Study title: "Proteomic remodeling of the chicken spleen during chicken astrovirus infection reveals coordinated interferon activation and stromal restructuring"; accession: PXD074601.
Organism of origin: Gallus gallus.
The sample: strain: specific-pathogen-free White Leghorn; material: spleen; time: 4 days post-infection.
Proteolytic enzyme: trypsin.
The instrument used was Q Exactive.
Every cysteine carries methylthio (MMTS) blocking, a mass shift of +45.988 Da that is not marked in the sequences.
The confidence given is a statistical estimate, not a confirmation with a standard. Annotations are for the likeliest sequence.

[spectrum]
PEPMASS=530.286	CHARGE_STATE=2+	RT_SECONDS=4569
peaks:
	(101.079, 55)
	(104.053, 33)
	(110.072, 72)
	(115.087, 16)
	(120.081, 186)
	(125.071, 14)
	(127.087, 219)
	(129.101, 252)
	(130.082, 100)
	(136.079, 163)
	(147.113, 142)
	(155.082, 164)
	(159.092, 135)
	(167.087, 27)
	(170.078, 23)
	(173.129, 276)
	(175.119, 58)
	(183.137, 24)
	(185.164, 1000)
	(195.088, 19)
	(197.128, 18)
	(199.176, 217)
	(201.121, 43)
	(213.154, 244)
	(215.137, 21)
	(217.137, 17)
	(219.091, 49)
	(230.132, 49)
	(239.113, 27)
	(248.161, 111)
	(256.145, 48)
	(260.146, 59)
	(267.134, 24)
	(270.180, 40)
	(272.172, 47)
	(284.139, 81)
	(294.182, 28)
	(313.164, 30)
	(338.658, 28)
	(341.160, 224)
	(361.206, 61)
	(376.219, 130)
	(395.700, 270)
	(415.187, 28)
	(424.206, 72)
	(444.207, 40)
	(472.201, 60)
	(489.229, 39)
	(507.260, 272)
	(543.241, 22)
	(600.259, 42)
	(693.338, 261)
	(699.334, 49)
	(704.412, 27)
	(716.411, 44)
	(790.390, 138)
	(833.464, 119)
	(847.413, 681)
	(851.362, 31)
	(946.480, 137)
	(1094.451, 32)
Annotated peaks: y1 147.11, y2 248.16, y3 376.22, y4 507.26, y5 693.34, y6 790.39, y6²⁺ 395.70, y7 847.41, y7²⁺ 424.21, y8 946.48, b3 270.18, y1-H2O 129.10, y5-NH3²⁺ 338.66, a2 185.16, int. GP-CO 127.09, int. GP 155.08, int. PW-CO 256.15, int. PW 284.14, int. GPW 341.16, int. GPWM 472.20, int. PWMQ 543.24, M immonium 104.05, W immonium 159.09
Leading candidate: IVGPWMQTK (0.99)
Chemical formula: C49H78N12O12S
Calculated mass: 1058.5583 Da
Intensity explained: 65%
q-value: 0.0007
Species: Gallus gallus
Observed mass: 1058.557 Da
Peptide ends: one end was not made by the enzyme